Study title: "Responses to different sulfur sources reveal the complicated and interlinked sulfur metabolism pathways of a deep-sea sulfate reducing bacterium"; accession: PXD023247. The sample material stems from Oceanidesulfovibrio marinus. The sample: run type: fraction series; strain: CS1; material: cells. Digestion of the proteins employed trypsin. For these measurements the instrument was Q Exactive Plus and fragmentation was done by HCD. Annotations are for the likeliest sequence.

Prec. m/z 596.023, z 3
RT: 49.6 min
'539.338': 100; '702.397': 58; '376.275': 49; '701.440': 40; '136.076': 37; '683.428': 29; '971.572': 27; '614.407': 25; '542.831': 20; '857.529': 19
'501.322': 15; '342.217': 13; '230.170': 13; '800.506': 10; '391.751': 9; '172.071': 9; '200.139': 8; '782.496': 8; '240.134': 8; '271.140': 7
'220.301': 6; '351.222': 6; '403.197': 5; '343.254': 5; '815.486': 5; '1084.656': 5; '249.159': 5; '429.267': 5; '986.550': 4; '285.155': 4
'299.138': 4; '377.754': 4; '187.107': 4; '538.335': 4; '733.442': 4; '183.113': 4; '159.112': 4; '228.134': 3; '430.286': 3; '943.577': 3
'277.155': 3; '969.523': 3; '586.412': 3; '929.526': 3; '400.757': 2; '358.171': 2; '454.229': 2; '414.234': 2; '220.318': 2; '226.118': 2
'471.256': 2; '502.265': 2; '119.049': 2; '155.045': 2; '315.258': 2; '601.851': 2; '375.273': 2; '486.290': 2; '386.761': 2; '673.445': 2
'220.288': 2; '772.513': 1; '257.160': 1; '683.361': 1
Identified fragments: 376.275: y1+ +K(+229.16) | 539.338: y2+ +Y | 702.397: y3+ +Y | 815.486: y4+ +L | 929.526: y5+ +N | 986.550: y6+ +G | 343.254: b1+ +(+229.16)-L | 430.286: b2+ +S | 501.322: b3+ +A | 614.407: b4+ +L | 701.440: b5+ +S | 800.506: b6+ +V | 857.529: b7+ +G | 971.572: b8+ +N | 1084.656: b9+ +L | 969.523: y6-NH3+ | 683.428: b5-H2O+ | 782.496: b6-H2O+ | 315.258: a1+ | 586.412: a4+ | 673.445: a5+ | 772.513: a6+ | 943.577: a8+ | 159.112: int SV-CO | 172.071: int GN | 187.107: int SV | 200.139: int NL-CO | 228.134: int NL | 249.159: int LY-CO | 271.140: int VGN | 277.155: int LY | 285.155: int GNL | 358.171: int SVGN | 136.076: Imm-Y | 230.170: tag ion
Possible sequences: {"(+229.16)-LSALSVGNLYYK(+229.16)": "secure"}
Mods: a TMT 6/10/11-plex tag on the N-terminus and a TMT 6/10/11-plex tag on K12 | Formula: C78[13C]8H138N16[15N]2O22 | Calculated monoisotopic mass: 1785.0442 Da | Matched intensity: 81% | Cleavages seen: 11 of 11 | From protein: ATP synthase epsilon chain (atpC, A0A6P1ZNR2) | Protein positions: 43-54 | Measured neutral mass: 1785.047 Da | Termini: one end was not made by the enzyme | Residues whose order the peaks leave open: none